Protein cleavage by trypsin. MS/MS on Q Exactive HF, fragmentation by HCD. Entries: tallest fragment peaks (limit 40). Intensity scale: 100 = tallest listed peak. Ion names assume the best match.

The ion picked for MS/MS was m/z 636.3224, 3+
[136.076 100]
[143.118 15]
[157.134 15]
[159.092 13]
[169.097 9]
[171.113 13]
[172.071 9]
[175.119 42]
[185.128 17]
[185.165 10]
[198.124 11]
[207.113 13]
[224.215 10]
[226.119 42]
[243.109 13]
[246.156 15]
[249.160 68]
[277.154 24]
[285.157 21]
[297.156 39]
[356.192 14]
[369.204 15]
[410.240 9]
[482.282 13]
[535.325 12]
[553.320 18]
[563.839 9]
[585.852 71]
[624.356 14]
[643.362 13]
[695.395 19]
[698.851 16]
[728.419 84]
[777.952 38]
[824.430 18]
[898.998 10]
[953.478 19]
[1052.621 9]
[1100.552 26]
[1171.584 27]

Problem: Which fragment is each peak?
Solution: {"y1 +R": 175.119, "y4 +LGH": 482.282, "y5 +A": 553.320, "y6 +A": 624.356, "y7 +A": 695.395, "y8 +E": 824.430, "y9 +E": 953.478, "y10 +F": 1100.552, "y11 +A": 1171.584, "y13^2+ +PQ": 698.851, "b2 +LY": 277.154, "a2": 249.160, "internal LG-28": 143.118, "internal AL-28": 157.134, "internal AP": 169.097, "internal LG": 171.113, "internal AL": 185.128, "internal PQ-28": 198.124, "internal PQ": 226.119, "internal APQ": 297.156, "immonium Y": 136.076}

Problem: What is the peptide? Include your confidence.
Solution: {"LYYAPQAFEEAAALGHR": 0.99}

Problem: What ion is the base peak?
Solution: The signal at m/z 136.076 corresponds to immonium Y, namely the immonium ion of tyrosine.

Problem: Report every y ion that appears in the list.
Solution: y1, y4, y5, y6, y7, y8, y9, y10, y11 and y13.

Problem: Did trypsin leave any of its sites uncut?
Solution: The peptide contains none.